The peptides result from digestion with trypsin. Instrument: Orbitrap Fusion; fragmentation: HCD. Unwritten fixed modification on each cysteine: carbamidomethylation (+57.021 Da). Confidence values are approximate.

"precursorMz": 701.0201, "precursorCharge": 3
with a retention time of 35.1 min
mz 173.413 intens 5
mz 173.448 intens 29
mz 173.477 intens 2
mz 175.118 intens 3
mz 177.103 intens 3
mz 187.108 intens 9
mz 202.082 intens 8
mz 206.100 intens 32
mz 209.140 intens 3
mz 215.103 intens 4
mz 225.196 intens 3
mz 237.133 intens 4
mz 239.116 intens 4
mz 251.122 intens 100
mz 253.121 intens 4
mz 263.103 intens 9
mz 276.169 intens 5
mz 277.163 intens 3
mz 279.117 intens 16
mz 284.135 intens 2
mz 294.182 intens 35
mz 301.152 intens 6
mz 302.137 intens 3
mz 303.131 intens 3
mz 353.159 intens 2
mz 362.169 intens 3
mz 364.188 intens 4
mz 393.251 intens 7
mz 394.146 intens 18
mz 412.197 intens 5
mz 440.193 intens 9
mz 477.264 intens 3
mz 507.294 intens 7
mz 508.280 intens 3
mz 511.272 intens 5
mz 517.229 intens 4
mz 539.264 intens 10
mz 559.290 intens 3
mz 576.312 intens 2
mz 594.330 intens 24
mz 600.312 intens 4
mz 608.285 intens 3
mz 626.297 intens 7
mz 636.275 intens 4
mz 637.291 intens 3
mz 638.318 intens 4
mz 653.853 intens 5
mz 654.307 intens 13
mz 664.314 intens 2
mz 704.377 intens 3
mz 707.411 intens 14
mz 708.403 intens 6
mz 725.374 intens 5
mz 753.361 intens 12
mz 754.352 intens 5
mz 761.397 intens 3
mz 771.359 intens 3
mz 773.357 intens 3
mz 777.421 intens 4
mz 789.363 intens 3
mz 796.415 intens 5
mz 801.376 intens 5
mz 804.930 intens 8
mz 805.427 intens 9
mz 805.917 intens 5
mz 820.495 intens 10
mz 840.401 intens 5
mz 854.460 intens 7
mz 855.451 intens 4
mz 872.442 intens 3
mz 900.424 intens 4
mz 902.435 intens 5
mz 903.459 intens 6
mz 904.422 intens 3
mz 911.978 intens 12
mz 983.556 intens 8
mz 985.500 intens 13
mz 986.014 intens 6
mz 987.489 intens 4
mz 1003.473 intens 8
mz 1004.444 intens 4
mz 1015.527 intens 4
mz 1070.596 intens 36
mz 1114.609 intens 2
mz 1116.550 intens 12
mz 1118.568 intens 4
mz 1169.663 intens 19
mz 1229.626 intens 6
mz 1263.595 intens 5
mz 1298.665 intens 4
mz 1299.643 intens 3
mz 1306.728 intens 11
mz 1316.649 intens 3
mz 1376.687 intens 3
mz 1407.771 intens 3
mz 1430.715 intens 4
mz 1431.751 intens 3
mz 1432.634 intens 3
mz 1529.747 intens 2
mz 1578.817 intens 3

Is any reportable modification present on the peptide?
Nope.

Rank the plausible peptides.
MFDVSNTHVSYLISNVFK (prob. 99%)

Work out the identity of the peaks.
251.122: a2; 1070.596: y9; 294.182: y2; 594.330: y5; 1169.663: y10; 394.146: b3; 279.117: b2; 707.411: y6; 985.500: y17^2; 911.978: y16^2; 1306.728: y11; 820.495: y7; 263.103: internal FD; 187.108: internal VS; 805.427: y14^2 13C; 440.193: internal SNTH; 983.556: y8; 202.082: internal SN; 804.930: y14^2; 393.251: y3; 507.294: y4; 854.460: y15^2; 903.459: y16-17^2; 301.152: internal VSN; 276.169: y2-18; 653.853: y11^2; 796.415: y14-17^2; 754.352: b13^2; 215.103: internal DV; 364.188: internal SYL; 239.116: internal TH; 237.133: internal HV; 209.140: internal HV-28; 302.137: internal DVS; 1407.771: y12; 362.169: internal FDV; 761.397: y13^2; 904.422: b16^2; 704.377: y12^2; 789.363: b14-17^2; 303.131: internal SNT; 576.312: y5-18; 353.159: internal NTH

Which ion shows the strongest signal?
Assignment for m/z 251.122: a2, i.e. the first 2 residues (MF), charge 1+, minus CO.